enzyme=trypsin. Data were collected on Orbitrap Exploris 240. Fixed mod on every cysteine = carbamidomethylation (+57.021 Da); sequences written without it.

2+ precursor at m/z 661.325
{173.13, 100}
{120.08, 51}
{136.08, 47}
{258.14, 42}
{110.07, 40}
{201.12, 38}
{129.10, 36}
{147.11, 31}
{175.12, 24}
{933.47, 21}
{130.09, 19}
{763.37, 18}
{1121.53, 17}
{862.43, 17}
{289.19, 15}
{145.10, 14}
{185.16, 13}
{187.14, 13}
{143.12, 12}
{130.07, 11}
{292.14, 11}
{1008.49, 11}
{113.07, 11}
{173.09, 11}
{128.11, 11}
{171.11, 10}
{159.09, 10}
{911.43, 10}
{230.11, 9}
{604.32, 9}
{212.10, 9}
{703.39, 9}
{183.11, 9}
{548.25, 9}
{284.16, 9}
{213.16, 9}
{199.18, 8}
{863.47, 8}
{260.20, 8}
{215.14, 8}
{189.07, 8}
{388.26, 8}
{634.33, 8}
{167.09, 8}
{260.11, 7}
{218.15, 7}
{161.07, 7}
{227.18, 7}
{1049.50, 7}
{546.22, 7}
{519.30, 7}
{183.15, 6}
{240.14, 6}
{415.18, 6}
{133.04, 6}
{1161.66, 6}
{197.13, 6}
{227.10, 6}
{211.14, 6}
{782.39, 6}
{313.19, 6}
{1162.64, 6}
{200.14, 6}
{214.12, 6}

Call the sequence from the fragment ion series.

Precursor: m/z 661.325; charge: 2+; neutral mass: 1320.635 Da.

The y series goes from the C-terminus, and its starting value is water plus a proton (19.018):
y1 147.11: +128.09 = K
y2 218.15: +71.04 = A
y3 289.19: +71.04 = A
y4 388.26: +99.07 = V
y5 519.30: +131.04 = M
y7 763.37: +244.07 = a mass that would fit D + E, or M(+15.99) + P
y8 862.43: +99.06 = V
y9 933.47: +71.04 = A
y11 1121.53: +188.06 = a mass that would fit G + M, or S + T
MH+ minus the last y ion: 200.11 = a mass that would fit L/I + S, or T + V

b series, N-terminal residue first, counted from a proton (1.007):
b2 201.12: +200.11 = a mass that would fit L/I + S, or T + V
b3 258.14: +57.02 = G

Given the precursor mass, the b ion at 258.14 and the y ion at 933.47 break bonds that are 131.04 apart: M

The steps fix [gap 200.11]GMAV[gap 244.07]MVAAK, where a mass stands for residues that they leave open.

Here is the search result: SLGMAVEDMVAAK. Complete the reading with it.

- SL: calculated 200.116, observed 200.11
- ED: calculated 244.070, observed 244.07
Whole peptide: calculated 1320.642 Da, measured 1320.635.

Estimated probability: 99%
Interpreted peaks: 129.10 [y1-18], 130.09 [y1-17], 147.11 [y1], 173.13 [a2], 183.11 [b2-18], 200.14 [y2-18], 201.12 [b2], 218.15 [y2], 240.14 [b3-18], 258.14 [b3], 260.11 [int(GMA)], 289.19 [y3], 388.26 [y4], 415.18 [int(AVED)], 519.30 [y5], 763.37 [y7], 862.43 [y8], 933.47 [y9], 1121.53 [y11]